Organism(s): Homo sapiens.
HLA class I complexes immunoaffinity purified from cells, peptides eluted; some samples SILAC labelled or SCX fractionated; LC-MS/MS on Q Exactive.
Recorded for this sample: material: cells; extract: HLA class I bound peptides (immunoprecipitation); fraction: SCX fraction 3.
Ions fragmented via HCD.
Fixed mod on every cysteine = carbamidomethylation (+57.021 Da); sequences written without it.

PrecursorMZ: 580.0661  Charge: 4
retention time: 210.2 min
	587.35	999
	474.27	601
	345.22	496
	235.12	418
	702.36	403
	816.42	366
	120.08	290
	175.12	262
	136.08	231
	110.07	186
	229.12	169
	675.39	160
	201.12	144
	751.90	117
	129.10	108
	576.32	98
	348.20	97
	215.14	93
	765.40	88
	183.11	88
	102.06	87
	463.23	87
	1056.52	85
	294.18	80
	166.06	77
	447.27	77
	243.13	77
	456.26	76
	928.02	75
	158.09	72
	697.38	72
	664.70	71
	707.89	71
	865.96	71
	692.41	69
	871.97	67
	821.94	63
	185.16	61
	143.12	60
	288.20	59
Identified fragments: 175.12 y1 +R; 288.20 y2 +I; 345.22 y3 +G; 474.27 y4 +E; 587.35 y5 +L; 294.18 y5^2; 707.89 y12^2; 765.40 y13^2 +D; 821.94 y14^2 +L; 928.02 y16^2 +LV; 664.70 y17^3 +H; 229.12 b2 +LD; 463.23 b4 +PH; 576.32 b5 +L; 675.39 b6 +V; 816.42 b14^2; 865.96 b15^2 +V; 158.09 y1-NH3; 456.26 y4-H2O; 201.12 a2; 215.14 int(LE-CO); 235.12 int(PH); 243.13 int(LE); 348.20 int(PHL); 447.27 int(PHLV); 102.06 E immonium; 110.07 H immonium
Interpretation: LDPHLVLDQLRCNGVLEGIR
Assignment confidence: 0.99
Also possible: n/a
Calculated monoisotopic mass: 2316.2372 Da
Mass error: -0.8 ppm
Share of listed intensity explained: 75%
Neutral mass: 2316.235 Da
Residues whose order the peaks leave open: L1-D2, Q9-G14